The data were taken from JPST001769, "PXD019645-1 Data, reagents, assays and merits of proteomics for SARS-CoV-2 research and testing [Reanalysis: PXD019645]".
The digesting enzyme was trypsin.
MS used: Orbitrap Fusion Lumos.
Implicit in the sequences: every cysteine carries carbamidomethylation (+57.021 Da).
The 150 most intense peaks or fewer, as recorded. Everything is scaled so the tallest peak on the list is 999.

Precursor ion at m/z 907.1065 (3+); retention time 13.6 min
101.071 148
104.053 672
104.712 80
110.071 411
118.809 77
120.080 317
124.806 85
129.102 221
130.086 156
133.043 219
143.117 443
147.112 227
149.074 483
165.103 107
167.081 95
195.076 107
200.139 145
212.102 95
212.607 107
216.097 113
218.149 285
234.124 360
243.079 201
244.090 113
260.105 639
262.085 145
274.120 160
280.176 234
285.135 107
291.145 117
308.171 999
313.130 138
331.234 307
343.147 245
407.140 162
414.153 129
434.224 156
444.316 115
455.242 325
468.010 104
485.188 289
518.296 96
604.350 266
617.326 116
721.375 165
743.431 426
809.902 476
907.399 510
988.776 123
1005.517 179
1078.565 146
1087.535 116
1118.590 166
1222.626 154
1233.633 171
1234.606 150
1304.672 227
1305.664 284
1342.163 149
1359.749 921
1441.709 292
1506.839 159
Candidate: MQM[+15.9949]NTNQLTSIHADLCQLCLLAK (99%)
Mods: oxidation on M3; Chemical formula: C112H191N33O37S4; Calculated mass: 2718.2961 Da; Mass error: +0.6 ppm; Residues whose order the peaks leave open: M1-Q2, N4-I11, C16-L18
Matched peaks: imm(Q) 101.071 | imm(M) 104.053 | imm(H) 110.071 | y1-H2O 129.102 | y1-NH3 130.086 | imm(C(cam)) 133.043 | y1 147.112 | y2-H2O 200.139 | y2 218.149 | b2-NH3 243.079 | b2 260.105 | y3 331.234 | b3 407.140 | y4 444.316 | y5 604.350 | y10 2+ 617.326 | y12 2+ 721.375 | y8 1005.517 | y9 1118.590 | y10 1233.633 | y11 1304.672 | y12 1441.709